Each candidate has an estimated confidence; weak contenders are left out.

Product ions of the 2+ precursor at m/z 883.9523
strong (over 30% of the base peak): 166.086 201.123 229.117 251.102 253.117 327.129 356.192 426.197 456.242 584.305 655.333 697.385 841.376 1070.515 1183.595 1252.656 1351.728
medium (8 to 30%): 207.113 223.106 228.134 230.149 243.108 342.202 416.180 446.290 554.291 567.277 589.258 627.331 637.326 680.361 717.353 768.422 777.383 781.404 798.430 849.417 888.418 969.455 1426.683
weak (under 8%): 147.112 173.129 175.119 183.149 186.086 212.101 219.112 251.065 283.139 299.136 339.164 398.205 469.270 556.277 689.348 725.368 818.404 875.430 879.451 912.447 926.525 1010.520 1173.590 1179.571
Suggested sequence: DILNQITKPNDVYSF, high
Chemical formula: C80H123N19O26; Mass error: +0.8 ppm; Share of listed intensity explained: 79%; Cleavages seen: 11 of 14; Protein: Ovalbumin (SERPINB14, P01012); Residues: 86-100; Organism: Gallus gallus; Measured neutral mass: 1765.890 Da; Order not fixed by the main ion series: D1-I2, P9-D11
Fragment ions:
166.086: y1
201.123: a2
212.101: internal-PN
223.106: internal-YS-CO
228.134: internal-LN
229.117: b2
230.149: internal-TK
243.108: internal-NQ
251.102: internal-YS
253.117: y2
327.129: internal-PND
342.202: b3
356.192: internal-LNQ
416.180: y3
426.197: internal-PNDV
456.242: b4
567.277: b5-NH3
584.305: b5
589.258: internal-PNDVY
680.361: b6-NH3
697.385: b6
781.404: b7-NH3
798.430: b7
841.376: y7
875.430: parent-NH3^2
926.525: b8
969.455: y8
1070.515: y9
1183.595: y10
1252.656: b11
1351.728: b12

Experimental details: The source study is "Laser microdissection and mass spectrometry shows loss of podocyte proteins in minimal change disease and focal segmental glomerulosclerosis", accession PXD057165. Sample species: Homo sapiens. Recorded for this sample: material: kidney glomeruli (laser-microdissected, FFPE biopsy); clinical group: membranous nephropathy. Digest: trypsin. MS used: Q Exactive.